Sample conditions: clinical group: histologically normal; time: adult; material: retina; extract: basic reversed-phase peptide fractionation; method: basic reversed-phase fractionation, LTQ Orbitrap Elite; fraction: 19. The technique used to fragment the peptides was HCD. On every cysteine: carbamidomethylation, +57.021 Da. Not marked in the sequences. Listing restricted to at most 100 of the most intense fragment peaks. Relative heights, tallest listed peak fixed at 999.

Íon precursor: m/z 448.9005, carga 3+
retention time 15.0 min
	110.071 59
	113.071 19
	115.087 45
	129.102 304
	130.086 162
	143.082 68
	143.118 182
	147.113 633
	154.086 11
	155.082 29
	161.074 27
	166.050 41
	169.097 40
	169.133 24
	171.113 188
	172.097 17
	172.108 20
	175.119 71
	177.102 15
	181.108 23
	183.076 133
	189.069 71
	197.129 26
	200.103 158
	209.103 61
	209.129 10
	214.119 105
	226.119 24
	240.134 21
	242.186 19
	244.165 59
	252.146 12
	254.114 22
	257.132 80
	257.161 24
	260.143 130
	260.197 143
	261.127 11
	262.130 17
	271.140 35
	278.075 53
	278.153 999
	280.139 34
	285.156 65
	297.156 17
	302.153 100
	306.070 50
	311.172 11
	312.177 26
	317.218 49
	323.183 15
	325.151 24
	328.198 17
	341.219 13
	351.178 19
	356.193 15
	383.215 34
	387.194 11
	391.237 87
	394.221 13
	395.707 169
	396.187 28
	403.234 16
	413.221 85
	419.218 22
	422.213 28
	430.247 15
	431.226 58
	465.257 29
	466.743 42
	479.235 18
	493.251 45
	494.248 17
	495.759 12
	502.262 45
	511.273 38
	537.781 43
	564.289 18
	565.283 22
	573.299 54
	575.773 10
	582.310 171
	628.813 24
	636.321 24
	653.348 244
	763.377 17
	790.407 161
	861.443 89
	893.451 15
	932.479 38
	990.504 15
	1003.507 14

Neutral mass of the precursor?
1343.680 Da, from (m/z − 1.00728) × 3.

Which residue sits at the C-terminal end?
R (arginine).

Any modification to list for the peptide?
The answer is no.

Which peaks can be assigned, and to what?
175.119 is y1 | 312.177 is y2 | 383.215 is y3 | 511.273 is y4 | 582.310 is y5 | 653.348 is y6 | 790.407 is y7 | 395.707 is y7(2+) | 861.443 is y8 | 431.226 is y8(2+) | 932.479 is y9 | 466.743 is y9(2+) | 502.262 is y10(2+) | 537.781 is y11(2+) | 573.299 is y12(2+) | 200.103 is b2 | 271.140 is b3 | 763.377 is b9 | 494.248 is y4-NH3 | 565.283 is y5-NH3 | 636.321 is y6-NH3 | 387.194 is y7-NH3(2+) | 628.813 is y13-NH3(2+) | 183.076 is b2-NH3 | 254.114 is b3-NH3 | 325.151 is b4-NH3 | 396.187 is b5-NH3 | 172.108 is a2 | 214.119 is int AAA | 280.139 is int AAH | 285.156 is int AAAA | 351.178 is int AAAH | 110.071 is H immonium

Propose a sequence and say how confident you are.
AQAAAAAHAAQAHR
Chance of being right: 0.99

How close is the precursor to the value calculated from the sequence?
Theoretical m/z = 448.9008, thus error = -0.7 ppm.

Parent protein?
Phosphatidylinositol 4-kinase type 2-alpha (PI4K2A, Q9BTU6), residues 86 to 99.

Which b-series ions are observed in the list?
b2, b3 and b9.